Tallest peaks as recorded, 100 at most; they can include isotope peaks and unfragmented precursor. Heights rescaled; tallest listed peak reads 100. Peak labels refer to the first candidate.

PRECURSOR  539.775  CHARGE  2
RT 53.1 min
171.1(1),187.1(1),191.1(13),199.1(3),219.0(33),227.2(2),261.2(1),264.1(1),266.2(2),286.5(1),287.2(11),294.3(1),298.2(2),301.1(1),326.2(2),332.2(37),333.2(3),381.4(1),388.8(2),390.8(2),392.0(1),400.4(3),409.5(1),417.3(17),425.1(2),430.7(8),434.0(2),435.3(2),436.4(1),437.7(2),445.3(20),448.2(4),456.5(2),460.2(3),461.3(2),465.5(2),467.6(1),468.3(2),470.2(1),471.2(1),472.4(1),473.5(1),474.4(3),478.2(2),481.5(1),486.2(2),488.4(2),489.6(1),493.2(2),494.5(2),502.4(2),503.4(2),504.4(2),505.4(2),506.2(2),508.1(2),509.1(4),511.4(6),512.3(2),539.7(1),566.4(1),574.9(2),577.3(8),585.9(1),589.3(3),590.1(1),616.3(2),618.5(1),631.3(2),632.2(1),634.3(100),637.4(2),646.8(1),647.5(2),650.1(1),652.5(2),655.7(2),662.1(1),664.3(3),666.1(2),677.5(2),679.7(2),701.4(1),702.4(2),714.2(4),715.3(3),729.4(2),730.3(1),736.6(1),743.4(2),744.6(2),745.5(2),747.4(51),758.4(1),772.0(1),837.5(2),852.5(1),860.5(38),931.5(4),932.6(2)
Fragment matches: 191.1 a2 | 219.0 b2 | 332.2 b3 | 333.2 y3 | 417.3 a4 | 430.7 y8++ | 445.3 b4 | 448.2 y4 | 474.4 a5 | 502.4 b5 | 577.3 y5 | 631.3 b6 | 634.3 y6 | 747.4 y7 | 860.5 y8 | 931.5 y9 | 932.6 y9 13C
Interpretation: FALLGEDGEK 99%
PTMs: none
Formula: C48H75N11O17
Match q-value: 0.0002
Measured neutral mass: 1077.535 Da
Order not shown by the fragments: G8-K10

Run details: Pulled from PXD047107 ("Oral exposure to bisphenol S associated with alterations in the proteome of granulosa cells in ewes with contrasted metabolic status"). The sample material stems from Ovis aries. Sample conditions: strain: Ile-de-France; material: granulosa cells from preovulatory follicles; fraction: gel band 1. Proteins were subjected to digestion with trypsin. Measurements were performed with LTQ Orbitrap Velos as the instrument. Fragment masses are of low resolution, good to about 0.5 m/z.